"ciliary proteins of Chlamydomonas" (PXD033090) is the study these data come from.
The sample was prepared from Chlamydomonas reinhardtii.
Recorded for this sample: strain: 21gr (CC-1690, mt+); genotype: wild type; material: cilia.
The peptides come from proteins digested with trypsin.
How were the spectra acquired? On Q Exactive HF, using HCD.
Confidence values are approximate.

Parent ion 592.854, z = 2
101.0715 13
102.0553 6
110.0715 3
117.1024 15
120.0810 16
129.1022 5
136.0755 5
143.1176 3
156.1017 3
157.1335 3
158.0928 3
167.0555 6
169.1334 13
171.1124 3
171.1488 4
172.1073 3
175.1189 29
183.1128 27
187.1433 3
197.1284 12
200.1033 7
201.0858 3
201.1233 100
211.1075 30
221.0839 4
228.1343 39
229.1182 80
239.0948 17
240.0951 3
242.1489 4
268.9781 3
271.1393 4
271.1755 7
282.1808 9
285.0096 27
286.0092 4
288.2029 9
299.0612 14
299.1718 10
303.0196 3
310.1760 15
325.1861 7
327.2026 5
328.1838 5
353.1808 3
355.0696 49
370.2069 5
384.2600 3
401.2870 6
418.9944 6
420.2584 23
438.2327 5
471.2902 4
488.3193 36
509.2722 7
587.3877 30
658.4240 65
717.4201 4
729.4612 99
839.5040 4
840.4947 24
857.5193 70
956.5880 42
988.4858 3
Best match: EVVQAAVSLIR
Conf.: very strong
Runners-up: none in contention
Formula: C52H93N15O16; Monoisotopic mass: 1183.6925 Da; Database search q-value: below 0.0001; Precursor neutral mass: 1183.693 Da; Order taken from the database: E1-V2
Interpreted peaks:
| m/z | ion |
|---|---|
| 101.07 | Imm-Q |
| 102.06 | a1 |
| 143.12 | int(AV-CO) |
| 158.09 | y1-NH3 |
| 171.11 | int(AV) |
| 172.11 | int(QA-CO) |
| 175.12 | y1 |
| 200.10 | int(QA) |
| 201.12 | a2 |
| 211.11 | b2-H2O |
| 228.13 | int(VQ) |
| 229.12 | b2 |
| 242.15 | int(AAV) |
| 271.14 | int(QAA) |
| 271.18 | y2-NH3 |
| 288.20 | y2 |
| 299.17 | int(VQA) |
| 310.18 | b3-H2O |
| 327.20 | int(VVQ) |
| 328.18 | b3 |
| 370.21 | int(VQAA) |
| 384.26 | y3-NH3 |
| 401.29 | y3 |
| 420.26 | y8-H2O++ |
| 438.23 | b4-H2O |
| 471.29 | y4-NH3 |
| 488.32 | y4 |
| 509.27 | b5-H2O |
| 587.39 | y5 |
| 658.42 | y6 |
| 729.46 | y7 |
| 839.50 | y8-H2O |
| 840.49 | y8-NH3 |
| 857.52 | y8 |
| 956.59 | y9 |